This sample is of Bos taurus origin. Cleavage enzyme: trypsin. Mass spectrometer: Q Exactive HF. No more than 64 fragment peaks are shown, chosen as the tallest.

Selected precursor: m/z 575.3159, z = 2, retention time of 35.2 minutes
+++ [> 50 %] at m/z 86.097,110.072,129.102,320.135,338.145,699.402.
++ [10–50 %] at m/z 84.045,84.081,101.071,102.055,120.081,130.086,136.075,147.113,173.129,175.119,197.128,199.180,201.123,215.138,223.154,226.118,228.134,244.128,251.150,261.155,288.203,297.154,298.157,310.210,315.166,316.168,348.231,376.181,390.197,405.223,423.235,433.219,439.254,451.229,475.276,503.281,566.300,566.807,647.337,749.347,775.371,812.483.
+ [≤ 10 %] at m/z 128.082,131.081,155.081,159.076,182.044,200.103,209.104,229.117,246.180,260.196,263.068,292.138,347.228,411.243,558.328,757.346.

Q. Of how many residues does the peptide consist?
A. Peptide length = 10 residues.

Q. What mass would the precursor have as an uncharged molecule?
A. Using (m/z − 1.00728) × 2, the mass is 1148.617 Da.

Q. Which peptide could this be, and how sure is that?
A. EAHLPVIENK
Reliability: 99%

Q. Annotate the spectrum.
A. 84.045 is E-H2O immonium, 84.081 is K-NH3 immonium, 86.097 is L/I immonium, 102.055 is a1, 110.072 is H immonium, 129.102 is y1-H2O, 130.086 is y1-NH3, 147.113 is y1, 197.128 is internal-PV, 209.104 is internal-AH, 223.154 is internal-HL-CO, 244.128 is y2-NH3, 251.150 is internal-HL, 261.155 is y2, 310.210 is internal-LPV, 320.135 is b3-H2O, 338.145 is b3, 390.197 is y3, 423.235 is a4, 433.219 is b4-H2O, 439.254 is internal-PVIE, 451.229 is b4, 475.276 is y8²⁺, 503.281 is y4, 566.807 is parent-NH3²⁺, 699.402 is y6, 812.483 is y7

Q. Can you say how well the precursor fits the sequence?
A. The theoretical value, m/z 575.3168, yields a relative error of -1.5 ppm.

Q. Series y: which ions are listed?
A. y1, y2, y3, y4, y6, y7 and y8.

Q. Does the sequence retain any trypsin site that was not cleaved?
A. There are none.